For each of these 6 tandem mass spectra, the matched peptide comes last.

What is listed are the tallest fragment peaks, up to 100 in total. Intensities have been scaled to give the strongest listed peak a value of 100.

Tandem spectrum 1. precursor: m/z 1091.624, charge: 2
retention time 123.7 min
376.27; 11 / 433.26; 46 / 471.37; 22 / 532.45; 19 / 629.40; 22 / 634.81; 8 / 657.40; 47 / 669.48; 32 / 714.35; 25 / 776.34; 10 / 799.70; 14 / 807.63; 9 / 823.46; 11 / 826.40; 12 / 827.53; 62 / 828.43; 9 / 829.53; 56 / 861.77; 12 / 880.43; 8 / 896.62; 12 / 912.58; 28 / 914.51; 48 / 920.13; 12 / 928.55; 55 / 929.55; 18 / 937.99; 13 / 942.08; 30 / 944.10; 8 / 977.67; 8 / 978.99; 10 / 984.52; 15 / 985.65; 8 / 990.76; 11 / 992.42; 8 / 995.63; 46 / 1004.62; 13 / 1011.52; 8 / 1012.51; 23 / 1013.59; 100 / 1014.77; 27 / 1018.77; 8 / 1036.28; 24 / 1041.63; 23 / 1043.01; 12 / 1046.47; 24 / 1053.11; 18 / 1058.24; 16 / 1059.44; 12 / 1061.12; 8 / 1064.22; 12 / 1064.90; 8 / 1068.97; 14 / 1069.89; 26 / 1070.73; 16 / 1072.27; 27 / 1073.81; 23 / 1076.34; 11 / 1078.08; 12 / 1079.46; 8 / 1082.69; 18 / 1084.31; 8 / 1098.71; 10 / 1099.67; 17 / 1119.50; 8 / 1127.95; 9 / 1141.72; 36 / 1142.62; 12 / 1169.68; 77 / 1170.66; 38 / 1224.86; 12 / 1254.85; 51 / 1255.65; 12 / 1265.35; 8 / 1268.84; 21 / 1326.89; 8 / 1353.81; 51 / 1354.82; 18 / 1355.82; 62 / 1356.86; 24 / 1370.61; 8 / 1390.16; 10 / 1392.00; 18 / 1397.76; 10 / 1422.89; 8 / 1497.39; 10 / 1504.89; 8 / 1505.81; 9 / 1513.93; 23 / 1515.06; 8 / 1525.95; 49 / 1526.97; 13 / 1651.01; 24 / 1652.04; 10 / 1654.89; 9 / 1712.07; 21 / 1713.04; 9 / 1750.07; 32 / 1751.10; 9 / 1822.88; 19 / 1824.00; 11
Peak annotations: [(376.27, "y_1"), (433.26, "y_2"), (471.37, "b_2"), (532.45, "y_3"), (629.40, "a_4"), (657.40, "b_4"), (669.48, "y_4"), (714.35, "b_5"), (827.53, "b_6"), (828.43, "b_6 13C"), (829.53, "y_5"), (896.62, "b_7-H2O"), (914.51, "b_7"), (928.55, "y_6"), (929.55, "y_6 13C"), (995.63, "b_8-H2O"), (1013.59, "b_8"), (1014.77, "b_8 13C"), (1041.63, "y_7"), (1082.69, "p-H2O^2"), (1098.71, "y_8"), (1141.72, "b_10"), (1142.62, "b_10 13C"), (1169.68, "y_9"), (1170.66, "y_9 13C"), (1254.85, "b_11"), (1255.65, "b_11 13C"), (1268.84, "y_10"), (1353.81, "b_12"), (1354.82, "b_12 13C"), (1355.82, "y_11"), (1356.86, "y_11 13C"), (1513.93, "b_13"), (1515.06, "b_13 13C"), (1525.95, "y_13"), (1526.97, "y_13 13C"), (1651.01, "b_14"), (1652.04, "b_14 13C"), (1654.89, "y_14"), (1712.07, "y_15"), (1713.04, "y_15 13C"), (1750.07, "b_15"), (1751.10, "b_15 13C")]
Sequences that fit:
1. [TMT6plex]-LQGEGLSVAGIVC[Carbamidomethyl]HVGK[TMT6plex] (prob. 99%)
Taxon: Homo sapiens

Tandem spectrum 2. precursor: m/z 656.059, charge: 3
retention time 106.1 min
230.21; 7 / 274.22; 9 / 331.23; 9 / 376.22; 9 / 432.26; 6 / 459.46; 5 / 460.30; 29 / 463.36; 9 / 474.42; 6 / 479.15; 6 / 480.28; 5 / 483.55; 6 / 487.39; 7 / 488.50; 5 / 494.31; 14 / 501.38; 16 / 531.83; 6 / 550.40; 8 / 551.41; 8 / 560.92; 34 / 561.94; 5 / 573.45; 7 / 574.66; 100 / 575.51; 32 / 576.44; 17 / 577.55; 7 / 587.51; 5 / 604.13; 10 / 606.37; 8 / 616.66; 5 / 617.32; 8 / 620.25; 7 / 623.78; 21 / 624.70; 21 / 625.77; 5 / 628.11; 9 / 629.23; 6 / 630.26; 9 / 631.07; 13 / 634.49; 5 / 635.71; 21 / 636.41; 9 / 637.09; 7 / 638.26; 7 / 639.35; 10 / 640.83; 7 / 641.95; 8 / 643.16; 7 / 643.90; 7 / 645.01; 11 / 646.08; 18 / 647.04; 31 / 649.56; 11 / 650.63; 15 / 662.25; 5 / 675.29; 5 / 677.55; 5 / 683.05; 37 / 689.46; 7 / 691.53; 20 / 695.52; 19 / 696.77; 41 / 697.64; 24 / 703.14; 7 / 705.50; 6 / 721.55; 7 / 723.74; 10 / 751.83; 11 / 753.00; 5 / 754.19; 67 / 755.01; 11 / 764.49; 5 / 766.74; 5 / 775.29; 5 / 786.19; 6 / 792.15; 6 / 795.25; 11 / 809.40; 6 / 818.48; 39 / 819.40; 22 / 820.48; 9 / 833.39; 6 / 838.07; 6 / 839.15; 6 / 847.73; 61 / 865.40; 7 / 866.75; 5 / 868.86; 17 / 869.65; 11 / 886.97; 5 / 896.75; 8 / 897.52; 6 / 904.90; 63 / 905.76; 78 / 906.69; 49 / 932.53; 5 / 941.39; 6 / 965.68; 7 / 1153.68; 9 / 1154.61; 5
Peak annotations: [(331.23, "b_1"), (376.22, "y_1"), (432.26, "a_2"), (460.30, "b_2"), (483.55, "y_6^2"), (501.38, "b_5^2"), (574.66, "y_3 or b_6^2"), (623.78, "b_7^2"), (705.50, "y_8^2"), (721.55, "y_4"), (754.19, "y_9^2"), (818.48, "y_5 or y_10^2"), (965.68, "y_6")]
Sequences that fit:
1. [TMT6plex]-TEPSK[TMT6plex]FPFPTK[TMT6plex] (prob. 99%)
Taxon: Homo sapiens

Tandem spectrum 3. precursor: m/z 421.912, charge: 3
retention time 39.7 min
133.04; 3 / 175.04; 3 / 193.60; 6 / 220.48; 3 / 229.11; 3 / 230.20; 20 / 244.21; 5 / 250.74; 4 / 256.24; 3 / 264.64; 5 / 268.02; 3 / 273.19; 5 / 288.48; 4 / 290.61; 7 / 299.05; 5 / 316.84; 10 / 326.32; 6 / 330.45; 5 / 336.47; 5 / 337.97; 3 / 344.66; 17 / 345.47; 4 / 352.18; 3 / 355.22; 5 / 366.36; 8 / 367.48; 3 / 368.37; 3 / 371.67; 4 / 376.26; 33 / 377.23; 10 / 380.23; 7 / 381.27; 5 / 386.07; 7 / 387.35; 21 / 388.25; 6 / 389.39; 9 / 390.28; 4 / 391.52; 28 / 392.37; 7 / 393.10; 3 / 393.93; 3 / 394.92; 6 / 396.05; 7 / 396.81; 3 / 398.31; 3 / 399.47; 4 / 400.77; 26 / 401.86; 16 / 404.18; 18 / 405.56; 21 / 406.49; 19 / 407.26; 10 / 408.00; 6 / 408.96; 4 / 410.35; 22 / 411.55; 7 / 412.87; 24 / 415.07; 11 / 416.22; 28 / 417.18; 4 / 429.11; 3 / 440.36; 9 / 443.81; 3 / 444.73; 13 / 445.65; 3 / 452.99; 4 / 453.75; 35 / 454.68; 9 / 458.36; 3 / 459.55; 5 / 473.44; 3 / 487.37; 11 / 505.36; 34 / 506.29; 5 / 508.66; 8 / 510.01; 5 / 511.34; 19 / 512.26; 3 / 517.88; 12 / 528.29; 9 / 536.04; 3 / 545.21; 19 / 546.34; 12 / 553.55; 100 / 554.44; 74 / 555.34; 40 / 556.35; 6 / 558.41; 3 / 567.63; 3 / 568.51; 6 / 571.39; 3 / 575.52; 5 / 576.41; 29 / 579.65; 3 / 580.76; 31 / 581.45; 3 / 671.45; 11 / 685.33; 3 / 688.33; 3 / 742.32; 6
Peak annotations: [(344.66, "b_4^2"), (376.26, "y_1"), (377.23, "y_1 13C"), (404.18, "y_5^2"), (416.22, "p-H2O^3"), (444.73, "b_6^2"), (487.37, "y_2-H2O"), (505.36, "y_2"), (506.29, "y_2 13C"), (511.34, "b_3-NH3"), (512.26, "b_3-NH3 13C"), (528.29, "b_3"), (576.41, "y_3"), (688.33, "b_4")]
Sequences that fit:
1. [TMT6plex]-RAAC[Carbamidomethyl]AEK[TMT6plex] (prob. 98%)
Taxon: Homo sapiens

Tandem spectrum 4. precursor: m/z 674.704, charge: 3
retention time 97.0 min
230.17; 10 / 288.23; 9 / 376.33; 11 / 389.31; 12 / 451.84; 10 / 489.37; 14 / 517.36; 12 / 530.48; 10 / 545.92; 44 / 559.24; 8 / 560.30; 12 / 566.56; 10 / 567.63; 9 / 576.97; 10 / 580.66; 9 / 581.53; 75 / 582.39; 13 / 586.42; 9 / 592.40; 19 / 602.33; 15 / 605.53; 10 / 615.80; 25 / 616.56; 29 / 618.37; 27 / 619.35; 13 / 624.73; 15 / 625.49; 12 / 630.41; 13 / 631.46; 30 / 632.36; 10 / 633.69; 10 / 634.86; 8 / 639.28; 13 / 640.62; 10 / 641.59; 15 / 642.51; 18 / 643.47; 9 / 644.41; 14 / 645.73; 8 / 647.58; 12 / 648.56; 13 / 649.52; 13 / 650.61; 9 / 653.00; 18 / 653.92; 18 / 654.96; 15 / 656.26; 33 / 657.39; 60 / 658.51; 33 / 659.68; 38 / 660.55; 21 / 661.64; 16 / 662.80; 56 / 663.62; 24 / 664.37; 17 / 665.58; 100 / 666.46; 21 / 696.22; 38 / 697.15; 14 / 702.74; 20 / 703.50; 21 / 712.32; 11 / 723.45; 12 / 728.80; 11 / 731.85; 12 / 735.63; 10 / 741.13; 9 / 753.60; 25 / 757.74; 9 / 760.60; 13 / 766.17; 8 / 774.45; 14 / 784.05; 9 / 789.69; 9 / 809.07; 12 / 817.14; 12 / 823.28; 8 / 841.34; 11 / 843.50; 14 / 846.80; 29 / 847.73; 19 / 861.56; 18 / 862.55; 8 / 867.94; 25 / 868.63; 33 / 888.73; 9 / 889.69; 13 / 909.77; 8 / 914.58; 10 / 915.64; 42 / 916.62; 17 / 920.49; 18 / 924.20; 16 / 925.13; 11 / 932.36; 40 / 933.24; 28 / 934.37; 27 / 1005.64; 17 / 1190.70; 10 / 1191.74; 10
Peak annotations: [(288.23, "y_2"), (389.31, "y_3"), (517.36, "y_4"), (545.92, "b_9^2"), (581.53, "b_10^2"), (592.40, "b_4"), (618.37, "y_5"), (619.35, "y_5 13C"), (665.58, "b_12-H2O^2"), (753.60, "b_14^2"), (774.45, "y_7"), (861.56, "y_8"), (862.55, "y_8 13C"), (867.94, "b_16^2"), (915.64, "b_17-H2O^2"), (920.49, "b_7"), (932.36, "y_9"), (933.24, "y_9 13C")]
Sequences that fit:
1. [TMT6plex]-STSSQTVGLASVGTQTIR (prob. 99%)
Taxon: Homo sapiens

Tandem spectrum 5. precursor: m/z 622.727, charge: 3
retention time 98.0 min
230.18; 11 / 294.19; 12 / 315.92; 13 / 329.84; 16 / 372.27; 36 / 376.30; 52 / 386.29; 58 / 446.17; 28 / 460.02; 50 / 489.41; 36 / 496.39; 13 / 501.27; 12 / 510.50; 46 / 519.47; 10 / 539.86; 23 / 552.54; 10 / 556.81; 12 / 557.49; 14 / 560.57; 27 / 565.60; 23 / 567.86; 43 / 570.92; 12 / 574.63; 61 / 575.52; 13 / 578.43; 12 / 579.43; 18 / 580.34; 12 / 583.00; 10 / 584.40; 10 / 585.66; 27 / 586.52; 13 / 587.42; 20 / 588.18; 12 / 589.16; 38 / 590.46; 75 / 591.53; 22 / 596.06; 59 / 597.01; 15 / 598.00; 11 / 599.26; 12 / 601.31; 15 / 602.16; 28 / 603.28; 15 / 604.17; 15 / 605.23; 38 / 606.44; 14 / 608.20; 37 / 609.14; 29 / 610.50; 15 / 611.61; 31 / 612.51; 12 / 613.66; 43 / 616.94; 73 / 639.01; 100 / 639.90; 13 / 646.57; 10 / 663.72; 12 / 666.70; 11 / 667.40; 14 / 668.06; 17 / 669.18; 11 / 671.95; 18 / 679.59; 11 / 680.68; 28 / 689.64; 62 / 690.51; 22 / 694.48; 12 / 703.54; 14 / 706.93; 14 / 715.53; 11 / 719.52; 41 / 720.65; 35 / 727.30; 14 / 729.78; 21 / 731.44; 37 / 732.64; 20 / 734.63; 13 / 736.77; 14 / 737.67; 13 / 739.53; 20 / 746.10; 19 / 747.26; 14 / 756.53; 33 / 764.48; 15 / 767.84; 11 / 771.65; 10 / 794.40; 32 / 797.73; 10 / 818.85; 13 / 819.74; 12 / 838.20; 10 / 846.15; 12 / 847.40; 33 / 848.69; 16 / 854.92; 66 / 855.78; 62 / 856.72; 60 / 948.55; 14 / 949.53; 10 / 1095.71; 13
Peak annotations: [(329.84, "b_2^2"), (376.30, "y_1"), (386.29, "b_3^2"), (460.02, "b_4^2"), (489.41, "y_2"), (510.50, "b_5^2"), (574.63, "b_6^2"), (587.42, "b_1"), (590.46, "y_3"), (591.53, "y_3 13C"), (605.23, "y_8^2"), (616.94, "p-H2O^3"), (639.01, "b_7^2"), (689.64, "b_8^2"), (719.52, "y_4"), (746.10, "b_9^2"), (771.65, "b_3"), (847.40, "y_5"), (948.55, "y_6"), (949.53, "y_6 13C"), (1095.71, "y_7")]
Sequences that fit:
1. [TMT6plex]-K[TMT6plex]AIFTQETIK[TMT6plex] (prob. 99%)
Taxon: Homo sapiens

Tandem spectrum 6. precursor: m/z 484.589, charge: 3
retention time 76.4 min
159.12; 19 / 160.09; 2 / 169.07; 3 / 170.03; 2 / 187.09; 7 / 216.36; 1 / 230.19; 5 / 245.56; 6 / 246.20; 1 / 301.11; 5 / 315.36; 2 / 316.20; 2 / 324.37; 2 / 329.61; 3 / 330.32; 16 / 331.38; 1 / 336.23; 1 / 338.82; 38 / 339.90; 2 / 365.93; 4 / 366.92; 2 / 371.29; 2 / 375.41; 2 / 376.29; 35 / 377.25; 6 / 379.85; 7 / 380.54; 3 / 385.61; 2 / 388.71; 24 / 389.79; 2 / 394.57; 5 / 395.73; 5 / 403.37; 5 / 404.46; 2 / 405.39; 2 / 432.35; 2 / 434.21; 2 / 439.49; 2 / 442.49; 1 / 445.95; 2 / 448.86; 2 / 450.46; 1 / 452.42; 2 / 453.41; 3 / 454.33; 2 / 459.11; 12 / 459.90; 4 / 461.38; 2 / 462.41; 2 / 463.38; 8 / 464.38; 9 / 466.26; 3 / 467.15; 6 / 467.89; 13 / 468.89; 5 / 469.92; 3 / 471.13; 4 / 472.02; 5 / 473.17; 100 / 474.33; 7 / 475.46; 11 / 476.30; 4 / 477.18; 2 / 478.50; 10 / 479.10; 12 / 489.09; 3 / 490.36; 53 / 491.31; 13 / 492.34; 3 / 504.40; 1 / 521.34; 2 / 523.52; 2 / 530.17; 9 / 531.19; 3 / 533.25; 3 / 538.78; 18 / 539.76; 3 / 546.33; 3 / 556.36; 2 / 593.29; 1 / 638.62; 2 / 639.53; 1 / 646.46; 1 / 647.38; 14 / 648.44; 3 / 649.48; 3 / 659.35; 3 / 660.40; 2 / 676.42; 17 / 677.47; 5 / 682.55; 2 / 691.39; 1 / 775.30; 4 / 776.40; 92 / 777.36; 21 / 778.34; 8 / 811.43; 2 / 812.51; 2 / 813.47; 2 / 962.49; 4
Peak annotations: [(159.12, "imm. W"), (338.82, "y_3^2"), (376.29, "y_1"), (377.25, "y_1 13C"), (388.71, "b_5^2"), (403.37, "y_4^2"), (432.35, "b_2"), (490.36, "y_2"), (491.31, "y_2 13C"), (533.25, "b_3"), (538.78, "b_7^2"), (647.38, "b_4"), (648.44, "b_4 13C"), (676.42, "y_3"), (677.47, "y_3 13C"), (776.40, "b_5"), (777.36, "b_5 13C"), (962.49, "b_6")]
Sequences that fit:
1. [TMT6plex]-SDTNEWNK[TMT6plex] (prob. 98%)
Taxon: Homo sapiens

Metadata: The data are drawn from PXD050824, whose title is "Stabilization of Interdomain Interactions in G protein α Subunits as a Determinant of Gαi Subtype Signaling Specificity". Taxonomy: Homo sapiens. On-bead tryptic digestion of proximity-labeled proteins, TMT 11-plex labeling, high-pH reversed-phase fractionation into eight fractions; nanoLC C18 50 cm, Orbitrap Fusion with multinotch SPS-MS3 quantitation. The peptides result from digestion with trypsin. Peptides were fragmented with CID and the spectra were recorded on Orbitrap Fusion. Fragments were measured at unit resolution, so match them within 0.5 m/z.